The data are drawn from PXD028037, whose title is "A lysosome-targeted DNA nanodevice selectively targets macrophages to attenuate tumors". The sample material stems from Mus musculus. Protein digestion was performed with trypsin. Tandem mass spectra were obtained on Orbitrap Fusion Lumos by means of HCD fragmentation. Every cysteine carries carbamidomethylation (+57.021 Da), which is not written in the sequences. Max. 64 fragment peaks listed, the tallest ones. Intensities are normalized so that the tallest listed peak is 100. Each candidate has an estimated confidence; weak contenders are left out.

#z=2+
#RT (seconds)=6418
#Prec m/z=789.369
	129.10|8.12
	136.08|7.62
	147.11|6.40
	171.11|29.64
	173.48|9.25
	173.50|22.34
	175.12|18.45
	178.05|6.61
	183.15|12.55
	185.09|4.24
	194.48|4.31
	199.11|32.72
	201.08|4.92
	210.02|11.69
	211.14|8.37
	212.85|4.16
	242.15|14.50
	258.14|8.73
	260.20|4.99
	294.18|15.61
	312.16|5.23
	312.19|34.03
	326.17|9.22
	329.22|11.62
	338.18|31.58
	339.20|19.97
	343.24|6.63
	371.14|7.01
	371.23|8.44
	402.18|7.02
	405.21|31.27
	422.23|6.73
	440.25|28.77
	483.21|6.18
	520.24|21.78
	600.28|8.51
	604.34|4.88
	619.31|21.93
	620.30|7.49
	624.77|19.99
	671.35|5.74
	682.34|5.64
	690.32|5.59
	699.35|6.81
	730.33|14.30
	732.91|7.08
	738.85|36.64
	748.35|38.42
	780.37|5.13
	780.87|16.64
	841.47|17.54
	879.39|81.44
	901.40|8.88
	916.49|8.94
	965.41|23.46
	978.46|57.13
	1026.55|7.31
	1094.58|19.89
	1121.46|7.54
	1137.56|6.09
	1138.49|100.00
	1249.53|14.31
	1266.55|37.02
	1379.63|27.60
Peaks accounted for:
ion	m/z
a2	171.11
y1	175.12
int(PL-CO)	183.15
b2	199.11
int(PL)	211.14
int(LQ)	242.15
b3-H2O	294.18
b3	312.19
int(PLQ)	339.20
int(LQC)	402.18
y3	405.21
b4	440.25
y4	520.24
b5	600.28
y5	619.31
y10-H2O^2	624.77
y11^2	690.32
b6	699.35
y6-H2O	730.33
y12^2	738.85
y6	748.35
y7	879.39
y8	978.46
y9-NH3	1121.46
y9	1138.49
y10-NH3	1249.53
y10	1266.55
y11	1379.63
Match: TPLQCVMEVDTER
Match probability: 99%
Next best: -
Modifications: only the fixed ones; Elemental formula: C64H108N18O24S2; Matched intensity: 69%; Bond coverage: 11 of 12; Protein match: ATP-binding cassette sub-family F member 2 (Abcf2, Q99LE6); Position in protein: 162-174; Precursor neutral mass: 1576.723 Da; Stretches of unproven order: T11-E12